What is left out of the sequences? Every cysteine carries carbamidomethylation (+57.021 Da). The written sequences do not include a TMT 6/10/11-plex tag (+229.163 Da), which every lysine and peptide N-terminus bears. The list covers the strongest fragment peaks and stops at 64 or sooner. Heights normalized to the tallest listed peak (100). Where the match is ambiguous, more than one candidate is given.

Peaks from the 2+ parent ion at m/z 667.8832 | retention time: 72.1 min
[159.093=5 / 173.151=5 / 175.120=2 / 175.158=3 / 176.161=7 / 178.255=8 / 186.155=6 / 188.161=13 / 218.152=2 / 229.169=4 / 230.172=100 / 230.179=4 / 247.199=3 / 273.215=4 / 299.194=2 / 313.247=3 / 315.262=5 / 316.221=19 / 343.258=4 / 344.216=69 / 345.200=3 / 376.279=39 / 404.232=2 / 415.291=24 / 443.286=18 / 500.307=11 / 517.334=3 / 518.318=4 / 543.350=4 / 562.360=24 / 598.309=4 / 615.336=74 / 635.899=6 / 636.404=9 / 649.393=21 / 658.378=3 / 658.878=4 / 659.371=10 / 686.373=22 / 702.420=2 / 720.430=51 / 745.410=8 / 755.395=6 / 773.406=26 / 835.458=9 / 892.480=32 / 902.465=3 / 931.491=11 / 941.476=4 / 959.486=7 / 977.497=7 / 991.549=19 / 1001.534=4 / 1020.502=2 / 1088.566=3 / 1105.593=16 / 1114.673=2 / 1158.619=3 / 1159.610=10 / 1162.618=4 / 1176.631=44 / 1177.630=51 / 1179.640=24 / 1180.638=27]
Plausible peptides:
  NVGDASWK: 99%
Mods: only the fixed ones | Precursor mass error: +9.2 ppm | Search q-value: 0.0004 | Taxon: Desulfitobacterium hafniense | Neutral mass: 1333.752 Da | Residues whose order the peaks leave open: none
Fragment matches: {"159.093": "immonium W", "230.172": "tag ion", "316.221": "a1+", "344.216": "b1+", "376.279": "y1+", "415.291": "a2+", "443.286": "b2+", "500.307": "b3+", "562.360": "y2+", "598.309": "b4-NH3+", "615.336": "b4+", "649.393": "y3+", "658.378": "a5+", "658.878": "precursor-H2O++", "659.371": "precursor-NH3++", "686.373": "b5+", "702.420": "y4-H2O+", "720.430": "y4+", "745.410": "a6+", "755.395": "b6-H2O+", "773.406": "b6+", "835.458": "y5+", "892.480": "y6+", "931.491": "a7+", "941.476": "b7-H2O+", "959.486": "b7+", "991.549": "y7+"}

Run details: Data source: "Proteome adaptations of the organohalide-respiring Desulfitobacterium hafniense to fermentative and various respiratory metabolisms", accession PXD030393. In terms of species, the sample is from Desulfitobacterium hafniense DCB-2. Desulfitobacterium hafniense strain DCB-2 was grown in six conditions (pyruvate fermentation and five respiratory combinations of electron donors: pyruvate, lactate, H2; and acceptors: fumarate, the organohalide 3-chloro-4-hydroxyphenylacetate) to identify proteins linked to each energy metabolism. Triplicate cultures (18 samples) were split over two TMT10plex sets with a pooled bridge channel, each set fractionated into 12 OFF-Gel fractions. Conditions of this sample: strain: DCB-2; material: cells; extract: OFF-Gel peptide fraction; fraction: 06. Protein cleavage by trypsin. Acquisition details: instrument Orbitrap Fusion Lumos, fragmentation HCD.